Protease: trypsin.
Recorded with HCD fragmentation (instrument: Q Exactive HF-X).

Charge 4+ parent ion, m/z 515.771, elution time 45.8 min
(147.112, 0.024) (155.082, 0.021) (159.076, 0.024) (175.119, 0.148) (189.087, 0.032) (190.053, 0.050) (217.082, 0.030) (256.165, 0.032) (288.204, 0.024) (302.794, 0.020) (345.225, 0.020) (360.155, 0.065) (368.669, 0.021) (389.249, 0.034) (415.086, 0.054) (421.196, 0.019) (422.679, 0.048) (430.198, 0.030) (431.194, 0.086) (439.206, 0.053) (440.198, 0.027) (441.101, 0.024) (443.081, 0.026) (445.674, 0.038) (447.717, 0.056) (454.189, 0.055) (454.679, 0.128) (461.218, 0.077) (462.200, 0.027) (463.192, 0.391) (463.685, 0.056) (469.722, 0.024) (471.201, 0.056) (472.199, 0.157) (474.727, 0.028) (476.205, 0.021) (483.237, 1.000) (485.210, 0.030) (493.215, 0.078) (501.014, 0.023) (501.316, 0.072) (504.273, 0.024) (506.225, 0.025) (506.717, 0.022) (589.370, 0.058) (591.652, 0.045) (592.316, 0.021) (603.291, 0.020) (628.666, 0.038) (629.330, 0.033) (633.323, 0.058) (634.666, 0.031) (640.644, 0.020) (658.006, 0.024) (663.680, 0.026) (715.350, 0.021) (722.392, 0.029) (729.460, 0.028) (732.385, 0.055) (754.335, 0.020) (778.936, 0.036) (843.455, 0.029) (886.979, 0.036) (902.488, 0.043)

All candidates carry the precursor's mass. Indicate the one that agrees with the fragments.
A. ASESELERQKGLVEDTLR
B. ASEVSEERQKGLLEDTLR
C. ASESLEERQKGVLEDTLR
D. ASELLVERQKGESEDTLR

Candidate A. b and y ions matched in the spectrum: 16 for A, 11 for B, 14 for C and 12 for D.

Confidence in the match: 99%
Ions assigned: 159.076 (b2), 175.119 (y1), 288.204 (y2), 389.249 (y3), 504.273 (y4), 591.652 (y15 3+), 629.330 (b17 3+), 633.323 (y5), 634.666 (y16 3+), 663.680 (y17 3+), 715.350 (y6-NH3), 722.392 (y12 2+), 732.385 (y6), 778.936 (y13 2+), 843.455 (y14 2+), 886.979 (y15 2+), 902.488 (y8)